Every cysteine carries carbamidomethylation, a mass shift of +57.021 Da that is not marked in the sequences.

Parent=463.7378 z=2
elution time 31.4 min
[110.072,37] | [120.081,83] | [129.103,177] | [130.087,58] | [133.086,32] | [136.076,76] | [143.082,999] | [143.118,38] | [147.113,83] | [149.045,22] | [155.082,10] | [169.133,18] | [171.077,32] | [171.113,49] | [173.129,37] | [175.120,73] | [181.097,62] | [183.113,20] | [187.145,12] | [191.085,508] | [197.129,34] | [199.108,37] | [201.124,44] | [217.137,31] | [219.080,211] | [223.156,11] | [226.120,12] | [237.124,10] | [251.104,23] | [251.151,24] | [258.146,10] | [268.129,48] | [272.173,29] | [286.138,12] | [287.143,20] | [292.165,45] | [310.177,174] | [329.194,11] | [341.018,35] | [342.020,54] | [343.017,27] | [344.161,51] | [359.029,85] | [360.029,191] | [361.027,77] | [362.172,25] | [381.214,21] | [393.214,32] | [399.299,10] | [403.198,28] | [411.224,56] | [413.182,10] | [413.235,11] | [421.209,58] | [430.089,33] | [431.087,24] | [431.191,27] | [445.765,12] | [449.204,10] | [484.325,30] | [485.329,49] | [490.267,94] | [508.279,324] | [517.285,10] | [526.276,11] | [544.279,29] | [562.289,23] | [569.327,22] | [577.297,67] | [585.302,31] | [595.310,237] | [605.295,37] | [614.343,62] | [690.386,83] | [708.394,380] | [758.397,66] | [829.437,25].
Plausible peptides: {"SMLSPTYK": 0.99}
Modifications: none
Chemical formula: C41H67N9O13S
Calculated mass: 925.4579 Da
Share of listed intensity explained: 53%
Source protein: Protein Aster-A (GRAMD1A, Q96CP6)
Species: Homo sapiens
Observed mass: 925.461 Da
Marked peaks: y1 (147.113); y2 (310.177); y3 (411.224); y4 (508.279); y5 (595.310); y6 (708.394); b2 (219.080); y1-H2O (129.103); y1-NH3 (130.087); y2-H2O (292.165); y3-H2O (393.214); y4-H2O (490.267); y5-H2O (577.297); y6-H2O (690.386); a2 (191.085); internal PT-CO (171.113); internal LS-CO (173.129); internal PT-H2O (181.097); internal LS-H2O (183.113); internal PT (199.108); internal LS (201.124); internal SPT-H2O (268.129); internal SPT (286.138); internal PTY-H2O (344.161); internal PTY (362.172); internal SPTY (449.204); immonium Y (136.076)

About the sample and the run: Sample source (organism): Homo sapiens. Fragmentation was done with HCD.